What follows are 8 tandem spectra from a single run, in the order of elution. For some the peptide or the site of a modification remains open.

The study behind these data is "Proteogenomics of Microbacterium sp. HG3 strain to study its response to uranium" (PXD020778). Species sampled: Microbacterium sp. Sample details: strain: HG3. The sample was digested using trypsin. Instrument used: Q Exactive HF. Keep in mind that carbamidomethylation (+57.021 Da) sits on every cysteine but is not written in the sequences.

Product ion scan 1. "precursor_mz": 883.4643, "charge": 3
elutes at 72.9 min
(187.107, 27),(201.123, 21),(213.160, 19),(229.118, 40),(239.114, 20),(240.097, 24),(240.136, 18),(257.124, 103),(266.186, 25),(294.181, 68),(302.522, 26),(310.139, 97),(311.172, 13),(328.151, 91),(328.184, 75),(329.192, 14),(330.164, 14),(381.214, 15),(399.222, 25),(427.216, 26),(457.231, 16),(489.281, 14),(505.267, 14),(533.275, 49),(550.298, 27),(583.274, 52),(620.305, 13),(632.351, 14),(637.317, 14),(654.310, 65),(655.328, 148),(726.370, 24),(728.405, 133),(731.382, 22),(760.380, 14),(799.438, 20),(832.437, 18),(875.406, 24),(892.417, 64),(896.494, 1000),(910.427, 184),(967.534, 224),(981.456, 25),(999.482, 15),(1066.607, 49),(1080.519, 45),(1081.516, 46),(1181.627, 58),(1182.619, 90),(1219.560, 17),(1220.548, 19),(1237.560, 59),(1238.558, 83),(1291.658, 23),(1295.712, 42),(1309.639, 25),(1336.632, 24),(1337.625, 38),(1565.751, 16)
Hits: not identified

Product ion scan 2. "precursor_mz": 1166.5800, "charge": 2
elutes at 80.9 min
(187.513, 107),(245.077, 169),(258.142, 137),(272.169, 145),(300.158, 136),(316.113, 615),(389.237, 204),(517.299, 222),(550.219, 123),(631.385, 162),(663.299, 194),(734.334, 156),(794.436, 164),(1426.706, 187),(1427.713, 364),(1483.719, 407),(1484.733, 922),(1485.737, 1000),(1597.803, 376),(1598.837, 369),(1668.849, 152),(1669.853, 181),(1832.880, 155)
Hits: not identified
Seems to contain ions of: LADEAYALGGSTSAETYLQIEK (2+, m/z 1165.57): 300.158 b3, 389.237 y3, 517.299 y4, 663.299 b6, 734.334 b7, 1426.706 y13, 1483.719 y14

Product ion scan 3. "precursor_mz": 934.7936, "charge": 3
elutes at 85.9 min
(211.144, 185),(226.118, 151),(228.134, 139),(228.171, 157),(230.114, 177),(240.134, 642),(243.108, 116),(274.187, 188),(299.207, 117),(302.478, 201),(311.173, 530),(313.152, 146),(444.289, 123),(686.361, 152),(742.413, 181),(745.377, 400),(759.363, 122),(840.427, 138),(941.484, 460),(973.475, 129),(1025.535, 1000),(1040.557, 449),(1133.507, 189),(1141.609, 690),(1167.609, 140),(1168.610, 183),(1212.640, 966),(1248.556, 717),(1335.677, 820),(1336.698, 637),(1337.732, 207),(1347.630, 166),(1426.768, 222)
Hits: none found

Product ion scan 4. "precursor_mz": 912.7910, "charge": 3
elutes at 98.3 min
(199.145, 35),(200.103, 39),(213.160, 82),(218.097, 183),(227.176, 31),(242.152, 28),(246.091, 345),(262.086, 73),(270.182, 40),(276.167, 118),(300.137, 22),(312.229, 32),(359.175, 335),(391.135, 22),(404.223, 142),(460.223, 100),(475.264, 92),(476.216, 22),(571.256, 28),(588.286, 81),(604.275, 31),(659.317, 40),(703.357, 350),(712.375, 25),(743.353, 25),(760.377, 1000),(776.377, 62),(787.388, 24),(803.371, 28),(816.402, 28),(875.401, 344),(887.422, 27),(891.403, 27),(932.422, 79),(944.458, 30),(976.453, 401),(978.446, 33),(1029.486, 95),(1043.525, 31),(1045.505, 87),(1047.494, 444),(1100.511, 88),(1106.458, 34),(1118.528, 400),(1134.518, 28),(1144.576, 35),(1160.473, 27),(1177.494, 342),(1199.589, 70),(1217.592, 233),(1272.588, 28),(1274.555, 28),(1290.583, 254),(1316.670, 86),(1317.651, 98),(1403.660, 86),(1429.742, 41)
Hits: no confident match

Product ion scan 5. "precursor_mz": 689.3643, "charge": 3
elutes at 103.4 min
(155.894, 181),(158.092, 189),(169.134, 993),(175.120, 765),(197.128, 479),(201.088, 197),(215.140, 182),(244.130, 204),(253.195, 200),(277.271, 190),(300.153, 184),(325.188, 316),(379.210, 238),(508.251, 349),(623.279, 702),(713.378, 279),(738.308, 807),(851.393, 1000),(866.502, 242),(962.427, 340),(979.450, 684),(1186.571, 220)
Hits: no confident match

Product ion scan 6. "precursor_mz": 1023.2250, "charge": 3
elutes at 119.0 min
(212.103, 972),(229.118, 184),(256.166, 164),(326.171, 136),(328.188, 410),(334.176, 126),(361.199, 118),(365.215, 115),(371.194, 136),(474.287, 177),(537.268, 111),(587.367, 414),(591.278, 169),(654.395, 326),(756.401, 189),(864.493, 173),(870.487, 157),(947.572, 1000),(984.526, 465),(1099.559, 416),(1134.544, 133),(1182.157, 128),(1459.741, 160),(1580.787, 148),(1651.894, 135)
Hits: none found

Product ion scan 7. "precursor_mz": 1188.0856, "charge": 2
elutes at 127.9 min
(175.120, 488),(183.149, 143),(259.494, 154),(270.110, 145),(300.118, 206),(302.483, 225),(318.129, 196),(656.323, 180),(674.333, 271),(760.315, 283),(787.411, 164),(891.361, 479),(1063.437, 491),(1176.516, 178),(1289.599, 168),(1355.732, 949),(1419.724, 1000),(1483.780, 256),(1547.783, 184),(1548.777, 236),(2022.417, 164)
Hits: unidentified

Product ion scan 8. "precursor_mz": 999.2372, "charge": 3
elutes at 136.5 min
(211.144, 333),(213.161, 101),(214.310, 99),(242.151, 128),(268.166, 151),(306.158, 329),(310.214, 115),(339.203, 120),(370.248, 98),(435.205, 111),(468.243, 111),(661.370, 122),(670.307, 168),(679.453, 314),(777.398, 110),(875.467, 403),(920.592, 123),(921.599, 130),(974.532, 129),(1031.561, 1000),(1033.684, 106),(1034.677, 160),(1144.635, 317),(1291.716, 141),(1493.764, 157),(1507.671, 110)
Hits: no peptide assigned
Seems to contain ions of: LGAKPLVIQLPIGAESDFIGVVDLIEMR (3+, m/z 998.56): 242.151 b3, 306.158 y2, 435.205 y3, 661.370 y5, 679.453 b7, 875.467 y7, 920.592 b9, 974.532 y8, 1031.561 y9, 1033.684 b10, 1144.635 y10, 1291.716 y11, 1493.764 y13